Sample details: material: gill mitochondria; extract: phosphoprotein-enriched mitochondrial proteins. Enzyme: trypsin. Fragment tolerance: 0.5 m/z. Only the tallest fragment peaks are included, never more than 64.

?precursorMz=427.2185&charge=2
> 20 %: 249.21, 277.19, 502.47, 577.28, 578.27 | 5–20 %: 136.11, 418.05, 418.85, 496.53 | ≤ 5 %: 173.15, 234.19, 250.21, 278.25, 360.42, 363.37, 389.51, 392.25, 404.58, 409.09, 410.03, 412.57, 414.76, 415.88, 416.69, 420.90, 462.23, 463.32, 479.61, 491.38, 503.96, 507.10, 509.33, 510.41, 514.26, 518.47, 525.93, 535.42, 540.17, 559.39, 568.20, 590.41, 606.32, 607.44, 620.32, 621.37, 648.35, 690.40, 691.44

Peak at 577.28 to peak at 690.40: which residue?
With a residue mass of 113.08, leucine or isoleucine (L/I) matches the gap of 113.12.

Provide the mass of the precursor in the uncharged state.
852.422 Da, i.e. (m/z − 1.00728) × 2.

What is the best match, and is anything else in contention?
YIDVESK (prob. 0.99)

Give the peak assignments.
y5 at 577.28, a2 at 249.21, y5 M+1 at 578.27, b2 at 277.19, prec-H2O++ at 418.05, y2 at 234.19, y6 at 690.40, b3 at 392.25, y4 at 462.23, b5 at 620.32, y6 M+1 at 691.44, b5 M+1 at 621.37, y4 M+1 at 463.32

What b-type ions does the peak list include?
b2, b3 and b5.

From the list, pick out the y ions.
y2, y4, y5 and y6.

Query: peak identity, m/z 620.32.
The annotation at m/z 620.32 is b5, which stands for the first 5 residues (YIDVE), charge 1+.